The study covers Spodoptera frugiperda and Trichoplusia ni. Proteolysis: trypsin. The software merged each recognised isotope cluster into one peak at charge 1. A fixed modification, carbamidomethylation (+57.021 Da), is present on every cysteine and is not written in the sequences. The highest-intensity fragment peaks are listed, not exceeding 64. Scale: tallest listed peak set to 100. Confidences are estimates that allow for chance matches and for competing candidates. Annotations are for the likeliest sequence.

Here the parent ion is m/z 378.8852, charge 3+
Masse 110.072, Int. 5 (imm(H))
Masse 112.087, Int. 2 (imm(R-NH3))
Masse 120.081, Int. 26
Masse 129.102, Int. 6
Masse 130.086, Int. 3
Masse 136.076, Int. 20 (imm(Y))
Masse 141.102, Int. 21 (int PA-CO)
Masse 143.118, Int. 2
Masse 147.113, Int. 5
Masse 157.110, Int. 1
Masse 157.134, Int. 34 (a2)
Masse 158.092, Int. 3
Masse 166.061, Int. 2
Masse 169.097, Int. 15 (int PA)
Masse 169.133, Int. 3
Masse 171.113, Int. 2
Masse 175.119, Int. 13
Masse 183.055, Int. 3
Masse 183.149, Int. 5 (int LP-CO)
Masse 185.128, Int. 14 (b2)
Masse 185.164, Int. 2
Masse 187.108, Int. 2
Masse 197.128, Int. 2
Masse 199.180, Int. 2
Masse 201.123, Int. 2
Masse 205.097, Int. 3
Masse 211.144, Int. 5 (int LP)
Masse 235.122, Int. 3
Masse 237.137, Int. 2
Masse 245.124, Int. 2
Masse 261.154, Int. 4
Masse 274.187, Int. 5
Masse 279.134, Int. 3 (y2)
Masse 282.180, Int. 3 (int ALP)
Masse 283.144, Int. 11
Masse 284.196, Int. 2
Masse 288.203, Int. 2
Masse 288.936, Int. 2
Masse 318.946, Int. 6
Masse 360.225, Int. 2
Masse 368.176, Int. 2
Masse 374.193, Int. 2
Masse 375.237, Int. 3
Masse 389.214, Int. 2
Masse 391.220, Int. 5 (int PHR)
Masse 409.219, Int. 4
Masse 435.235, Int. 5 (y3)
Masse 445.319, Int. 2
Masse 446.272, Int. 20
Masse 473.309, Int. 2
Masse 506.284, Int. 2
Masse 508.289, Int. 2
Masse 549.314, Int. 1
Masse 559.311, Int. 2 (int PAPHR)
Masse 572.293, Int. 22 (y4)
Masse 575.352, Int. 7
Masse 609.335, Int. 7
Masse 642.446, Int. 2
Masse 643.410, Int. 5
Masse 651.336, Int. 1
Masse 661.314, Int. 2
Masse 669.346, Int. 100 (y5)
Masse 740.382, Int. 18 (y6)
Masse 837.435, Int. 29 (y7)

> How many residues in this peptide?
10 residues.

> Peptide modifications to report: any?
Modifications to report: none.

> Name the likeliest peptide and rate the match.
1. LALPAPHRPY (firm, 99%)

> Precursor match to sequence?
The deviation from the calculated m/z of 378.8855 is -0.7 ppm.

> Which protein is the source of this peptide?
Nuclear pore complex protein Nup205 (LOC118262744, A0A9R0CV45, Spodoptera frugiperda), residues 733 to 742 (not unique: other genes encoding it, 3).